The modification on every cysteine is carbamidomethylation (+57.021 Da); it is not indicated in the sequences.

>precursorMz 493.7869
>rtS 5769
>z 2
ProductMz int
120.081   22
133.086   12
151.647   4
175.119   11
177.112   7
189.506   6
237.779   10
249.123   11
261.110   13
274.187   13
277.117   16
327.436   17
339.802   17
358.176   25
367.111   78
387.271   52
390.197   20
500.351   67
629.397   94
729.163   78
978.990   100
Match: (pyro)-QVFELLVR, probability 99%
Mods: cyclisation to pyroglutamate on the N-terminus | Molecular formula: C47H75N11O12 | Cleavages seen: 5 of 7 | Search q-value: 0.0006 | Observed mass: 985.559 Da
Ion assignments: y5 (629.397), y4 (500.351), y3 (387.271), b3 (358.176), immonium F (120.081), internal-FE (277.117), y2 (274.187), internal-FE-CO (249.123), y1 (175.119)

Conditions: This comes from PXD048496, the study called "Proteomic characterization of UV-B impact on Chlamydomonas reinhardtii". The sample under study is from Chlamydomonas reinhardtii. The digesting enzyme was trypsin. Instrument of acquisition: Q Exactive HF.